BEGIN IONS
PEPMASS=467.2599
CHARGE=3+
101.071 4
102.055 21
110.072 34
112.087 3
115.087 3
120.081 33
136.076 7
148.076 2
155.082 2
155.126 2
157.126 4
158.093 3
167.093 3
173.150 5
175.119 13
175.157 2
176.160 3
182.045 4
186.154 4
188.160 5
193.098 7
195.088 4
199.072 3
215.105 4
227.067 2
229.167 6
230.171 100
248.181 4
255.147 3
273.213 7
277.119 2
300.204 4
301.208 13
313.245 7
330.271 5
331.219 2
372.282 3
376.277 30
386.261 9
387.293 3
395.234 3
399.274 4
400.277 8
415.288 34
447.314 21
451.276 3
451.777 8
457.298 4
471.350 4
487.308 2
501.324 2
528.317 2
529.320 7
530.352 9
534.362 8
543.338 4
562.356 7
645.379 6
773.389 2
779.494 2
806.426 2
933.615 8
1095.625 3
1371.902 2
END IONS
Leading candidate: GK(tmt)FEDM(ox)AK(tmt)
Probability: 0.99
Modifications: a TMT 6/10/11-plex tag on K2, oxidation on M6 and a TMT 6/10/11-plex tag on K8
Chemical formula: C56[13C]8H104N12[15N]2O18S
Precursor error: -0.3 ppm
Intensity explained: 51%
Bonds covered: 5 of 7
What each peak is: imm. E at 102.06; imm. F at 120.08; intact tag at 230.17; y1 at 376.28; a2 at 387.29; b2 at 415.29; y2 at 447.31; y3-CH4SO at 530.35; a3 at 534.36; b3 at 562.36; y4-CH4SO at 645.38; b5 at 806.43

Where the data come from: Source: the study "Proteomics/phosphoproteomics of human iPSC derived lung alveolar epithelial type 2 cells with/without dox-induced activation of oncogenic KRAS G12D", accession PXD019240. Material from Homo sapiens was analysed. Sample details: strain: iPSC line with NKX2-1 GFP and SFTPC tdTomato reporters; material: iPSC-derived alveolar epithelial type 2 cells; genotype: doxycycline-inducible KRAS G12D in AAVS1; extract: whole proteome; tmt mix: doxycycline vs vehicle. Enzyme used for proteolysis: trypsin. Instrument used: Q Exactive HF-X. These are deconvoluted peaks, so an ion of higher charge, the precursor included, can appear at its 1+ m/z.